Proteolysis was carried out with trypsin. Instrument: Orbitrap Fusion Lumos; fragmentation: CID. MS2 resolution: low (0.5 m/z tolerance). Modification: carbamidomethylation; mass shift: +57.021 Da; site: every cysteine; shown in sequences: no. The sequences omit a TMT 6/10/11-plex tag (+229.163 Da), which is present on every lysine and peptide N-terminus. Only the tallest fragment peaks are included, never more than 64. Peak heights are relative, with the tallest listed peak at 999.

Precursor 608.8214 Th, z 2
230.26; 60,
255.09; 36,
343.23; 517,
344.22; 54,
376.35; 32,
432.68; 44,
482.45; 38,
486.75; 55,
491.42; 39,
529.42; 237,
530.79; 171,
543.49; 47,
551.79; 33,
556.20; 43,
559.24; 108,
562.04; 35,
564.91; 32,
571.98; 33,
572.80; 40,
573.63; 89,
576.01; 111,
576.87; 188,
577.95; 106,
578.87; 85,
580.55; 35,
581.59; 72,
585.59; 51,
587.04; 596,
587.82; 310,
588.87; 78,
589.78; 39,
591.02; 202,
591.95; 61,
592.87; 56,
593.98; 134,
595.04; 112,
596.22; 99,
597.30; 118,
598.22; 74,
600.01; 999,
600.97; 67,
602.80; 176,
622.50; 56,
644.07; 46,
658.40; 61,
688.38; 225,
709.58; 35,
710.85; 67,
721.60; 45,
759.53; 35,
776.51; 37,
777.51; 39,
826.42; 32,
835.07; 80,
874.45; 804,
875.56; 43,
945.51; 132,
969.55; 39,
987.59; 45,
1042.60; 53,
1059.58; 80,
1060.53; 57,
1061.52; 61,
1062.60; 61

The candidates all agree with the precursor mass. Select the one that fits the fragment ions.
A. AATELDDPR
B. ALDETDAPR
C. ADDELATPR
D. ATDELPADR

B - ALDETDAPR. b and y ions matched to peaks: 3 for A, 9 for B, 4 for C and 2 for D.

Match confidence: near certain
Assigned peaks: 255.09 y2-NH3 | 343.23 y3 | 529.42 b3 | 559.24 y5 | 600.01 precursor-H2O++ | 658.40 b4 | 688.38 y6 | 759.53 b5 | 874.45 b6 | 875.56 b6 isotope | 945.51 b7 | 1042.60 b8